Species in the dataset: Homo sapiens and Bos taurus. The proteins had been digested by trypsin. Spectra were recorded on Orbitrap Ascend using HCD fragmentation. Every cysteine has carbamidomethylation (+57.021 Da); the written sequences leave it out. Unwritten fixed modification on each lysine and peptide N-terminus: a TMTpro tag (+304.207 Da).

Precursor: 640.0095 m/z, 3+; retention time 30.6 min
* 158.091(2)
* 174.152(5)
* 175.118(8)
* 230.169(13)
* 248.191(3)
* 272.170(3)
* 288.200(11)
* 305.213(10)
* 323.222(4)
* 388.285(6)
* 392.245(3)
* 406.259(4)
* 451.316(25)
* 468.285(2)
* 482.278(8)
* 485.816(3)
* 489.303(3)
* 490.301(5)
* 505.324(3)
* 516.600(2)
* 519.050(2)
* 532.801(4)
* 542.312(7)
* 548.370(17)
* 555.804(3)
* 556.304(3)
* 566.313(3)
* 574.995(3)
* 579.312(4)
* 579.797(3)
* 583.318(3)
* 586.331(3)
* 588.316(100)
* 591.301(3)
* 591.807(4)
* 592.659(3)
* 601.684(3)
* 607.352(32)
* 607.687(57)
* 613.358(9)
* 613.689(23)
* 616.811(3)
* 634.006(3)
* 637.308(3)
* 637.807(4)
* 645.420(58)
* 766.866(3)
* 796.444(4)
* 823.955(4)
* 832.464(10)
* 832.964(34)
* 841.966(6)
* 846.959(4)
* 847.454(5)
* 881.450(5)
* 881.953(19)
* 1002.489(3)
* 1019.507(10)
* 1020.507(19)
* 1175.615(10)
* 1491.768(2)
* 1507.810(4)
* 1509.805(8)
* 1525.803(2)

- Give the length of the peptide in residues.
  11 residues in total.

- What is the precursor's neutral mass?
  Neutral mass: 1917.007 Da; formula: (m/z − 1.00728) × 3.

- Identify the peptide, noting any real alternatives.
  TVNSTRET(ph)PPK, high

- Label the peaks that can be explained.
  [(451.316, "y1"), (548.370, "y2"), (645.420, "y3"), (406.259, "b1"), (505.324, "b2"), (482.278, "b6 2+"), (637.308, "b8 2+"), (1175.615, "b8-H3PO4"), (588.316, "b8-H3PO4 2+"), (607.352, "p-H3PO4 3+"), (634.006, "p-H2O 3+"), (305.213, "whole tag"), (607.687, "p-H3PO4 3+ isotope"), (637.807, "b8 2+ isotope")]

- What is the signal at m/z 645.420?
  The m/z 645.420 peak is y3, meaning the last 3 residues (PPK), charge 1+.

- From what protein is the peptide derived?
  Heterochromatin protein 1-binding protein 3 (HP1BP3, Q5SSJ5, Homo sapiens), residues 44 to 54.

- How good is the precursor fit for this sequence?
  Calculated m/z: 640.0145; error: -7.9 ppm.

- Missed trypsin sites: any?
  missed=1; after R6.